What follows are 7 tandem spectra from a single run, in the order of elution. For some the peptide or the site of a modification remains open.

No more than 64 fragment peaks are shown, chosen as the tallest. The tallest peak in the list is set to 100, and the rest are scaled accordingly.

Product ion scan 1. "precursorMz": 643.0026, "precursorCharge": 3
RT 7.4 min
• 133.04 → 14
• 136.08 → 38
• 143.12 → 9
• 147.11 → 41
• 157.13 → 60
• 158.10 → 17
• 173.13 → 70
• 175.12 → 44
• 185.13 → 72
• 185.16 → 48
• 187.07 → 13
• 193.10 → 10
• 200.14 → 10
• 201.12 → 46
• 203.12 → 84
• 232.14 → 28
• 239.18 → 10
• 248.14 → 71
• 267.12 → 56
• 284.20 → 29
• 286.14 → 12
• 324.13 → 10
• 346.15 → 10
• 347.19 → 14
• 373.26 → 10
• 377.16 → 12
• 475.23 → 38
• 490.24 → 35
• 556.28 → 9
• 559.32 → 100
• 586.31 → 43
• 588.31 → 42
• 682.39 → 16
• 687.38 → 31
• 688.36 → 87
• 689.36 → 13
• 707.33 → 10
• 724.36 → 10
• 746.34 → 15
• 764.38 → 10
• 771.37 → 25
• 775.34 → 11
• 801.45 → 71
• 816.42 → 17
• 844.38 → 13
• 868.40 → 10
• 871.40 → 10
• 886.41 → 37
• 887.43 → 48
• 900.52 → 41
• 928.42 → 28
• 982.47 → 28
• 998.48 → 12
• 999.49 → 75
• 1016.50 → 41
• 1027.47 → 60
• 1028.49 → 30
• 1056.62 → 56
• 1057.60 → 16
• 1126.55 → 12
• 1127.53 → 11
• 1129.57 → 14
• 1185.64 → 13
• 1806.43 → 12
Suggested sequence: [Carbamidomethyl]-AFSLEHEGVVLEGEVVR
Probability: 40%
Other possibilities: AFSLEH[Carbamidomethyl]EGVVLEGEVVR, 25%
The doubt is over which residue is modified.
Peak assignments, taking the likeliest candidate: 175.12 y1, 248.14 a2, 286.14 internal-EGV, 324.13 internal-HEG, 373.26 y3, 559.32 y5, 688.36 y6, 689.36 y6+i, 724.36 b6-H2O, 801.45 y7, 871.40 b7, 900.52 y8, 928.42 b8, 999.49 a9, 1027.47 b9, 1028.49 b9+i, 1056.62 y10, 1126.55 b10, 1185.64 y11

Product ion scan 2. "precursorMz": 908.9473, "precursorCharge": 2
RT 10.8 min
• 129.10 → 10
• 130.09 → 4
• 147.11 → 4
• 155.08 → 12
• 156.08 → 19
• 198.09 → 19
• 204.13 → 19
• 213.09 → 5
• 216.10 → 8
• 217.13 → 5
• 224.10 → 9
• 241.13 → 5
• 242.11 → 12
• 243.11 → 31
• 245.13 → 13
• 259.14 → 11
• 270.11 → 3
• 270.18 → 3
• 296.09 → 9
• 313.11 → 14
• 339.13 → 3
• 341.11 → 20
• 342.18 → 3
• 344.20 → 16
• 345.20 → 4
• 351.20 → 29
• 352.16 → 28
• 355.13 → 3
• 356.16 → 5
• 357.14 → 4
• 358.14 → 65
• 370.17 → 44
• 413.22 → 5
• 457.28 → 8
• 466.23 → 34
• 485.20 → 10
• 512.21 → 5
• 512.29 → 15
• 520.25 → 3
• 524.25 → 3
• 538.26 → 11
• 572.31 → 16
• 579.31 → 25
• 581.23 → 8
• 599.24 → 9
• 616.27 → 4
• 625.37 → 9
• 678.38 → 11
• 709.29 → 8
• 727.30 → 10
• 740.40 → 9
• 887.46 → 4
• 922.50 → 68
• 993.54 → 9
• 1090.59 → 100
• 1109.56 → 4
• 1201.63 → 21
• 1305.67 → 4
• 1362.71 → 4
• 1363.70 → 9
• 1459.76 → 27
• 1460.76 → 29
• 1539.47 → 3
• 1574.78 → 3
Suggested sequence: [Carbamidomethyl]-ANDPGSQPAPFVIDFGK
Probability: 70%
Other possibilities: -
Peak assignments: 129.10 y1-H2O, 130.09 y1-NH3, 147.11 y1, 155.08 internal-PG, 198.09 internal-SQ-H2O, 204.13 y2, 213.09 internal-DP, 216.10 internal-SQ, 217.13 internal-PF-CO, 224.10 internal-PGS-H2O, 242.11 internal-PGS, 243.11 b2, 245.13 internal-PF, 270.11 internal-DPG, 341.11 b3-NH3, 344.20 internal-PFV, 345.20 internal-PFV+i, 351.20 y3, 357.14 internal-DPGS, 358.14 b3, 370.17 internal-PGSQ, 413.22 internal-PAPF, 457.28 internal-PFVI, 466.23 y4, 512.21 b5, 512.29 internal-PAPFV, 538.26 internal-PGSQPA, 572.31 internal-PFVID, 579.31 y5, 581.23 b6-H2O, 599.24 b6, 625.37 internal-PAPFVI, 678.38 y6, 709.29 b7-H2O, 727.30 b7, 922.50 y8, 993.54 y9, 1090.59 y10, 1201.63 y11-NH3, 1305.67 y12, 1362.71 y13, 1459.76 y14, 1460.76 y14+i, 1574.78 y15

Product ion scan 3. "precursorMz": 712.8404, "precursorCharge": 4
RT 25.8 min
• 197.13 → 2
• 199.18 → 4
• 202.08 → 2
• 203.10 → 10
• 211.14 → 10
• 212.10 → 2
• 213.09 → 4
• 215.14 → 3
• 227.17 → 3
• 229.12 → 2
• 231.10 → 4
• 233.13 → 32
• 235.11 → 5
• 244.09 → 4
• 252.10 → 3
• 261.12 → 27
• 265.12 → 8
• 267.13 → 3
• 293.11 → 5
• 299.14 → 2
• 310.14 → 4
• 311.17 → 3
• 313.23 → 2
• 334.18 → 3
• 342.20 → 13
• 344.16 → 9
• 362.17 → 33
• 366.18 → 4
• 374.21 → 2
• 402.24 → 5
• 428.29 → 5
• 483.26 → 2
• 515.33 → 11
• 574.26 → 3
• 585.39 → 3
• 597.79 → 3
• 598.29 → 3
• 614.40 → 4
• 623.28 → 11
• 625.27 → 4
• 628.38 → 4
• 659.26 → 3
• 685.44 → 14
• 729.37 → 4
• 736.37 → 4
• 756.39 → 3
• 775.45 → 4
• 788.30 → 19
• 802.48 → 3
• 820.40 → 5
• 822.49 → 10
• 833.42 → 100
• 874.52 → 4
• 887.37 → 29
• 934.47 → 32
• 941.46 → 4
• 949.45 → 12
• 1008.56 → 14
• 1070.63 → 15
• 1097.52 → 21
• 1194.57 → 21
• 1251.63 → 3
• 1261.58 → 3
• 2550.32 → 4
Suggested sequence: DFC[Carbamidomethyl]VHEVPLYEFSN[Deamidated]TGEHAVIQVR picked at isotope +1
Probability: 50%
Other possibilities: DFC[Carbamidomethyl]VHEVPLYEFSNTGEHAVIQVR picked at isotope +2, 35%
The extra dalton could be deamidation or an isotope peak.
Source protein: tRNA pseudouridine synthase D (truD, P55985)
Peak assignments, taking the likeliest candidate: 235.11 a2, 366.18 internal-VHE, 374.21 internal-PLY, 402.24 y3, 515.33 y4, 614.40 y5, 659.26 b5, 685.44 y6, 788.30 b6, 822.49 y7, 887.37 b7, 1008.56 y9, 1097.52 b9

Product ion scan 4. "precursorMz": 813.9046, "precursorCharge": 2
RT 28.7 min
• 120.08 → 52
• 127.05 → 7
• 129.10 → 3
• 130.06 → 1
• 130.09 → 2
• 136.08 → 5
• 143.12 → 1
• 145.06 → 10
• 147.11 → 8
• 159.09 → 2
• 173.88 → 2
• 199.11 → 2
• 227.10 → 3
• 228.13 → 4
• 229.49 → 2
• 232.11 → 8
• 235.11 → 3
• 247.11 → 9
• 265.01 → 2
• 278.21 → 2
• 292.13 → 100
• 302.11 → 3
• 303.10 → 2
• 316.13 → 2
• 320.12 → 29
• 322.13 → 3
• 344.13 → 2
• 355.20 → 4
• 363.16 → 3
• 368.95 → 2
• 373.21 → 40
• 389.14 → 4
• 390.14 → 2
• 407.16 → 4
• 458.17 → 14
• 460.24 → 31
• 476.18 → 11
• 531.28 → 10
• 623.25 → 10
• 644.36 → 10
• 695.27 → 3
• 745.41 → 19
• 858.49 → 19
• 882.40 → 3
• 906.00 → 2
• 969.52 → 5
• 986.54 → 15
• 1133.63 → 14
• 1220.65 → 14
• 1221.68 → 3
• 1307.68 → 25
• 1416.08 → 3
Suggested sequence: [Carbamidomethyl]-DFSSFQLTLASPEK
Probability: 45%
Other possibilities: D[Carbamidomethyl]FSSFQLTLASPEK, 20%
The doubt is over which residue is modified.
Peak assignments, taking the likeliest candidate: 120.08 imm. F, 129.10 y1-H2O, 130.09 y1-NH3, 145.06 a1, 147.11 y1, 199.11 internal-PE-CO, 227.10 internal-PE, 235.11 internal-FS, 292.13 a2, 302.11 b2-H2O, 320.12 b2, 322.13 internal-FSS, 355.20 y3-H2O, 363.16 internal-SFQ, 373.21 y3, 389.14 b3-H2O, 407.16 b3, 460.24 y4, 476.18 b4-H2O, 531.28 y5, 623.25 b5-H2O, 644.36 y6, 745.41 y7, 858.49 y8, 882.40 b7, 969.52 y9-NH3, 986.54 y9, 1133.63 y10, 1220.65 y11, 1307.68 y12

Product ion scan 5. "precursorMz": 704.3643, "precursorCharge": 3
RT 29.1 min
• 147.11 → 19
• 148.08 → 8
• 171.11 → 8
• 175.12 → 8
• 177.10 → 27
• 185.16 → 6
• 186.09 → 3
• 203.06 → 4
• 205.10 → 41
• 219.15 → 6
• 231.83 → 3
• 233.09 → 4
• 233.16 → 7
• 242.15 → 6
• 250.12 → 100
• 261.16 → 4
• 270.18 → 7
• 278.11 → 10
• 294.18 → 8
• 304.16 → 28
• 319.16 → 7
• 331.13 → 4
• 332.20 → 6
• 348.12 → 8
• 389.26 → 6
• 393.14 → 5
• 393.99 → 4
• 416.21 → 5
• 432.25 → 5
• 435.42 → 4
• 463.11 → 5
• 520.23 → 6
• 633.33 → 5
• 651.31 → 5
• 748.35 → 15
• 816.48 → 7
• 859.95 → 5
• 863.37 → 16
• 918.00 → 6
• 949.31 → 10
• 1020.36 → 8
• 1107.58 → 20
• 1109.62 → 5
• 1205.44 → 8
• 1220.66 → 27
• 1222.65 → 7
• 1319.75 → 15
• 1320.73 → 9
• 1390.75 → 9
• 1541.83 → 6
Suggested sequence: [Carbamidomethyl]-GYDSAGLAVLSNDRLEVFK
Probability: 70%
Other possibilities: -
Peak assignments: 147.11 y1, 171.11 internal-GL, 203.06 internal-DS, 242.15 internal-AGL, 250.12 a2, 278.11 b2, 294.18 y2, 331.13 internal-DSAG, 393.14 b3, 1107.58 y9, 1220.66 y10, 1319.75 y11, 1320.73 y11+i, 1390.75 y12

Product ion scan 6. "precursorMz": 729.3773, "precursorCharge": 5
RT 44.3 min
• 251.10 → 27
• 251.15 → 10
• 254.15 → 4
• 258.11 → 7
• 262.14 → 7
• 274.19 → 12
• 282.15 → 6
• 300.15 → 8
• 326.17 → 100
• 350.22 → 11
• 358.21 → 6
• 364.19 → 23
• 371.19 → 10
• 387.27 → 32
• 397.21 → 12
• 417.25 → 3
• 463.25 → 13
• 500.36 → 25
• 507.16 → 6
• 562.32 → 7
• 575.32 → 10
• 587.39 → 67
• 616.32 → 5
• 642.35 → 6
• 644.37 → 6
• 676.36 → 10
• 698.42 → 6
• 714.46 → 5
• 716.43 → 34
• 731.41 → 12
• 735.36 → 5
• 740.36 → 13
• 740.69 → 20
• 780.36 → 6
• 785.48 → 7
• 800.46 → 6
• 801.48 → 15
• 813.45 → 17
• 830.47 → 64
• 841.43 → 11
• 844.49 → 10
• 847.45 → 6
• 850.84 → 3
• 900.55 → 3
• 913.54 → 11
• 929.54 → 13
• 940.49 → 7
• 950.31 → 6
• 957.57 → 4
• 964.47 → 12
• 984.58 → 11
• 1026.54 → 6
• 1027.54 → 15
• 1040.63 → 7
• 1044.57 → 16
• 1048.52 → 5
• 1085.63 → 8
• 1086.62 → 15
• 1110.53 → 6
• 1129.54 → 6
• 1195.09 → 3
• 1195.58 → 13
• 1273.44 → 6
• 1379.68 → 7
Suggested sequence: [Carbamidomethyl]-RISVEC[Carbamidomethyl]TPEHLPDHYLVDVAPLDVNESILVR
Probability: 35%
Other possibilities: -
Peak assignments: 251.15 internal-HL, 274.19 y2, 326.17 internal-LPD, 387.27 y3, 397.21 internal-APLD, 500.36 y4, 587.39 y5, 642.35 b5, 698.42 y6-H2O, 716.43 y6, 740.36 b18³⁺, 740.69 b18³⁺+i, 813.45 y7-NH3, 830.47 y7, 929.54 y8, 1027.54 y9-NH3, 1044.57 y9, 1048.52 b27³⁺, 1129.54 b9, 1195.09 b20²⁺, 1379.68 b11

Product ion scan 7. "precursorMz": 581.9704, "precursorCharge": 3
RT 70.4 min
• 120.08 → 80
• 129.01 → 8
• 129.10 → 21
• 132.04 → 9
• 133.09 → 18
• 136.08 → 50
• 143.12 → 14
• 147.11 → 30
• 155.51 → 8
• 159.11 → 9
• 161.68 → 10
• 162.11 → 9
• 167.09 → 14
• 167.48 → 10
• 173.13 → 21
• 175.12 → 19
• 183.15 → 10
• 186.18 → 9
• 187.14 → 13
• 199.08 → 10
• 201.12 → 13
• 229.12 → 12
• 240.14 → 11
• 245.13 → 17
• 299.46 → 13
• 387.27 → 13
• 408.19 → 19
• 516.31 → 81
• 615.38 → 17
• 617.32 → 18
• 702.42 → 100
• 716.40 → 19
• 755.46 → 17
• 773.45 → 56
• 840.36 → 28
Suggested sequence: FPFYSESLASVEVLR
Probability: 99%
Other possibilities: -
Molecular formula: C82H122N18O24; Error: +0.8 ppm; Source protein: Large ribosomal subunit protein bL19 (rplS, P56044); Specificity: one end was not made by the enzyme; Order not fixed by the main ion series: F1-P2, F3-L8, V13-L14
Peak assignments: 120.08 imm. F, 136.08 imm. Y, 173.13 internal-SL-CO, 175.12 y1, 201.12 internal-SL, 229.12 internal-VE, 245.13 b2, 387.27 y3, 408.19 internal-PFY, 516.31 y4, 615.38 y5, 702.42 y6, 773.45 y7, 840.36 b7-H2O

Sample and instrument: The digestion used trypsin.